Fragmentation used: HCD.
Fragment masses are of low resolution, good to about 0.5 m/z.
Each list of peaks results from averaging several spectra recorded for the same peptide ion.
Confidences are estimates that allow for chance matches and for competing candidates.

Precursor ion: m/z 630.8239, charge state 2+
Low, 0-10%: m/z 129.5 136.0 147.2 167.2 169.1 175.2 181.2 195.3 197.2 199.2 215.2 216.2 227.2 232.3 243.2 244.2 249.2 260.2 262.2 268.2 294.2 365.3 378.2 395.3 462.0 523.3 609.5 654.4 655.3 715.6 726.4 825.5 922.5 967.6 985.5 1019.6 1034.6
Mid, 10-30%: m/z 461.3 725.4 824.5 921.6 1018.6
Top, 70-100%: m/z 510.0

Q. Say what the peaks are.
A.
* 175.2 = y1 +R
* 232.3 = y2 +G
* 395.3 = y3 +Y
* 523.3 = y4 +Q
* 654.4 = y5 +M
* 725.4 = y6 +A
* 824.5 = y7 +V
* 921.6 = y8 +P
* 461.3 = y8++
* 1018.6 = y9 +P
* 510.0 = y9++
* 243.2 = b2 +IE
* 136.0 = imm. Y
* 655.3 = y5 M+1
* 726.4 = y6 M+1
* 825.5 = y7 M+1
* 922.5 = y8 M+1
* 1019.6 = y9 M+1

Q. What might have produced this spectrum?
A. IEPPVAMQYGR (confidence 99%)

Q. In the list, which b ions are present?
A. b2.

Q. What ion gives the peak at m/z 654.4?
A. m/z 654.4 is labelled y5, which refers to the last 5 residues (MQYGR), charge 1+.